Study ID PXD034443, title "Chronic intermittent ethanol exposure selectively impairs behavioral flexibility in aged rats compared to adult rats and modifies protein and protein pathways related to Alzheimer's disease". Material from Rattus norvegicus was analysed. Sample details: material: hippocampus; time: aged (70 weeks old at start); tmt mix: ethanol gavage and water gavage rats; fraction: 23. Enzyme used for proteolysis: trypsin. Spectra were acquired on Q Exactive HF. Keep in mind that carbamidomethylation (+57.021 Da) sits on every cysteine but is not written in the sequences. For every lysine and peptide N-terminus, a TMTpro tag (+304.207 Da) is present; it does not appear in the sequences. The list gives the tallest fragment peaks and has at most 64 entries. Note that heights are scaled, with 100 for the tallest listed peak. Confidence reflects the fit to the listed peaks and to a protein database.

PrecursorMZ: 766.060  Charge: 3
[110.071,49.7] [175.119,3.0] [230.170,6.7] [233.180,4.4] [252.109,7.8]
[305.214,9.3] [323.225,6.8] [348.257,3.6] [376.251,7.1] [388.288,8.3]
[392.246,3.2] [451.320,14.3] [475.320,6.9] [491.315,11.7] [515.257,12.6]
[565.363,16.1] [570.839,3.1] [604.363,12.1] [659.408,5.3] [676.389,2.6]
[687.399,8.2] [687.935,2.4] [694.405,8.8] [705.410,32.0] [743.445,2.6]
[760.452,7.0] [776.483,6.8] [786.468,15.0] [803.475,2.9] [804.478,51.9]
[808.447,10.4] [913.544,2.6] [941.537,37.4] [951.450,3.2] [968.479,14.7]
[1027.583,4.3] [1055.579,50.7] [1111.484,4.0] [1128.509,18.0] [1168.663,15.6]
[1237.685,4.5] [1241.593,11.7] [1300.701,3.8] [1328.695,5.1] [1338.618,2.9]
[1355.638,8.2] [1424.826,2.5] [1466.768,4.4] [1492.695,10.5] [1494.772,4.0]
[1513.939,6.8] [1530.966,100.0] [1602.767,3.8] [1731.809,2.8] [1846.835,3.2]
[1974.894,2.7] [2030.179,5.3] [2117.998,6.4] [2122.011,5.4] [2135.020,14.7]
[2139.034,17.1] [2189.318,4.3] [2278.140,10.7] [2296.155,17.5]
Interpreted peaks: 110.07 -> imm. H, 252.11 -> int. HN, 305.21 -> whole tag, 348.26 -> a1, 376.25 -> b1, 451.32 -> y1, 475.32 -> b2, 565.36 -> y2, 604.36 -> b3, 676.39 -> y3-H2O, 687.40 -> b4-H2O, 694.41 -> y3, 705.41 -> b4, 776.48 -> a5, 786.47 -> b5-H2O, 804.48 -> b5, 808.45 -> y4, 913.54 -> a6, 941.54 -> b6, 951.45 -> y5-NH3, 968.48 -> y5, 1027.58 -> a7, 1055.58 -> b7, 1111.48 -> y6-NH3, 1128.51 -> y6, 1168.66 -> b8, 1241.59 -> y7, 1300.70 -> a9, 1328.70 -> b9, 1338.62 -> y8-NH3, 1355.64 -> y8, 1492.70 -> y9, 1602.77 -> b11, 1731.81 -> b12, 2296.16 -> precursor
Call: AVETVHNLCCNENK
Certainty: secure, 99%
PTMs: only the fixed ones; Chemical formula: C83[13C]14H160N24[15N]4O31S2; Bond coverage: 13 of 13; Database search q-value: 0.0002; Source protein: Negative elongation factor complex member C/D (Nelfcd, A0A8I6B5Y3); Taxon: Rattus norvegicus